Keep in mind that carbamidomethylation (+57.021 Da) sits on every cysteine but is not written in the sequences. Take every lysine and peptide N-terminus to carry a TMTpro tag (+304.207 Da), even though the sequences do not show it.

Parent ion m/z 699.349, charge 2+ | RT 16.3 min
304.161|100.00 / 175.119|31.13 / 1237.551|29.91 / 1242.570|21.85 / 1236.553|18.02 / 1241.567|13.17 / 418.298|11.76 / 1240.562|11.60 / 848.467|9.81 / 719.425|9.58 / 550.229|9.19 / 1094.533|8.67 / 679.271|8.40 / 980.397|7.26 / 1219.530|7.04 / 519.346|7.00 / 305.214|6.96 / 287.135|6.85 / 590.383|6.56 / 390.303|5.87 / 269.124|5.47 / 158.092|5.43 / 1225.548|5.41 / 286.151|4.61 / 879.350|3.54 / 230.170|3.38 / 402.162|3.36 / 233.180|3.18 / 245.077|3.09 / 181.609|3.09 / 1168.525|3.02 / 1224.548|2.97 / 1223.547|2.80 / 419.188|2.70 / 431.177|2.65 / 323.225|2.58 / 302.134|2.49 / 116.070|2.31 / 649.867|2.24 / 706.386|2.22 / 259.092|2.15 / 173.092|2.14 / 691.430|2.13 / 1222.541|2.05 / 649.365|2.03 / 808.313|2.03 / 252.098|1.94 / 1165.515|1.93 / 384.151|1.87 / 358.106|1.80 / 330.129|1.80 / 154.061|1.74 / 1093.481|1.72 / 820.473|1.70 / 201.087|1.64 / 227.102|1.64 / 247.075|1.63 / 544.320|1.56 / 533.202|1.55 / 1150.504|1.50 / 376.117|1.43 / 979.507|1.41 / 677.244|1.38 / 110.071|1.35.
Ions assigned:
- y1-NH3+, 158.092
- internal-TA, 173.092
- y1+, 175.119
- internal-AE, 201.087
- internal-DE, 245.077
- internal-MD, 247.075
- internal-EE, 259.092
- y2-H2O+, 286.151
- y2-NH3+, 287.135
- internal-TAE, 302.134
- y2+, 304.161
- intact tag, 305.214
- internal-AEE, 330.129
- internal-EMD-H2O, 358.106
- internal-EMD, 376.117
- a1+, 390.303
- y3-NH3+, 402.162
- b1+, 418.298
- y3+, 419.188
- y7-H2O++, 431.177
- b2+, 519.346
- y4-NH3+, 533.202
- y4+, 550.229
- b3+, 590.383
- y5+, 679.271
- a4+, 691.430
- b4+, 719.425
- y6+, 808.313
- a5+, 820.473
- b5+, 848.467
- y7+, 879.350
- b6+, 979.507
- y8+, 980.397
- b7+, 1094.533
Matches:
1) LTAEEMDER: 99%
Calculated mass: 1396.6829 Da | Cleavages seen: 8 of 8 | Precursor neutral mass: 1396.683 Da

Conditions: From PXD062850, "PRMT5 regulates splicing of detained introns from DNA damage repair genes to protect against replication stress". Species sampled: Homo sapiens. Sample conditions: material: Merkel cell carcinoma cells. The proteins were cleaved with trypsin. Instrument and fragmentation method: Orbitrap Eclipse, HCD.